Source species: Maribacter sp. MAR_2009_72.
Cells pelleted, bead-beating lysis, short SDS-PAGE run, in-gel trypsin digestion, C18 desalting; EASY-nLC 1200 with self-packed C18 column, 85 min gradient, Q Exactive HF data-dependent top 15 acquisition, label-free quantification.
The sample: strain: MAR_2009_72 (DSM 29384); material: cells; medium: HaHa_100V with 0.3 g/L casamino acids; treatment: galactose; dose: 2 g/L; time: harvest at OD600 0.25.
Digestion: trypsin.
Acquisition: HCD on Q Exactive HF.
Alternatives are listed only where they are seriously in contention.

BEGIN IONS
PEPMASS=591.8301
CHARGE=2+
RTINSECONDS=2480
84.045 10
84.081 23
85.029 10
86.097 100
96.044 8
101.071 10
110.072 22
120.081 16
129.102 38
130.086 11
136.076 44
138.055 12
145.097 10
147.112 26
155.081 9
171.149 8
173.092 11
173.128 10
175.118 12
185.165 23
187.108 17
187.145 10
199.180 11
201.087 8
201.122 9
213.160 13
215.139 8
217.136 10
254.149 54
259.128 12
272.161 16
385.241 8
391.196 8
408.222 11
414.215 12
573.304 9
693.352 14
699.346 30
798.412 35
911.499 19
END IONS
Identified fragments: immonium Q-NH3 (84.05) | immonium K-NH3 (84.08) | immonium L/I (86.10) | immonium Q (101.07) | immonium F (120.08) | y1-H2O (129.10) | y1-NH3 (130.09) | immonium Y (136.08) | a2 (145.10) | y1 (147.11) | b2-H2O (155.08) | b2 (173.09) | internal-TV-CO (173.13) | internal-VI-CO (185.17) | internal-TV (201.12) | internal-VI (213.16) | b3-H2O (254.15) | b3 (272.16) | b4 (385.24) | y3-NH3 (391.20) | y3 (408.22) | y5 (699.35) | y6 (798.41) | y7 (911.50)
Sequences that fit:
1) ATVIVYQNFK	very strong, 99%
Calculated monoisotopic mass: 1181.6445 Da
Precursor error: +1.0 ppm
Matched intensity: 75%
Bond coverage: 6 of 9
Order not fixed by the main ion series: A1-T2, Y6-Q7, N8-F9